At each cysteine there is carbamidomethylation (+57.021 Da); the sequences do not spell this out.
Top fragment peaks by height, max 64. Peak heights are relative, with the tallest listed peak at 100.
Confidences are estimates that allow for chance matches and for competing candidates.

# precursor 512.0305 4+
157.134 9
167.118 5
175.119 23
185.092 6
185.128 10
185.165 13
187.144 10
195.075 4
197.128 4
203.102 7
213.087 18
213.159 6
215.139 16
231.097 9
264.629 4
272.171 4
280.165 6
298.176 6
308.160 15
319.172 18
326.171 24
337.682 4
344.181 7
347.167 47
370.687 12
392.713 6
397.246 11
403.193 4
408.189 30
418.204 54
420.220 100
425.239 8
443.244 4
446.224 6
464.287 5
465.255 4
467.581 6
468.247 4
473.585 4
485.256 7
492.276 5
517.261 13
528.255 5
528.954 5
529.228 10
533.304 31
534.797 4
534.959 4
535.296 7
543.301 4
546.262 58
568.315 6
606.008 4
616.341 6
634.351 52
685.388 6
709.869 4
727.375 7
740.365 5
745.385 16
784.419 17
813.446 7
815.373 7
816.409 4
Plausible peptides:
1. IAETLTGSRETIVKQAGDR: 0.90
PTMs: none
Theoretical neutral mass: 2044.0913 Da
Bond coverage: 7 of 18
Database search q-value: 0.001
Protein match: Allophycocyanin alpha chain (apcA, Q01951)
Protein positions: 39-57
Order not fixed by the main ion series: I1-A2, E3-R9, E10-V13, G17-D18
What each peak is: 175.119 is y1; 347.167 is y3; 418.204 is y4; 546.262 is y5; 337.682 is y6^2+; 185.128 is b2; 465.255 is b9^2+; 543.301 is b15^3+; 528.255 is y5-18; 264.629 is y5-18^2+; 167.118 is b2-18; 157.134 is a2; 326.171 is int. ETL-18; 344.181 is int. ETL

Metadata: The biological material was derived from Synechocystis sp. PCC 6803 substr. GT-S. Experimental condition: treatment: BS3 chemical cross-linking. Digestion enzyme: trypsin. What were the spectra measured on? Q Exactive HF.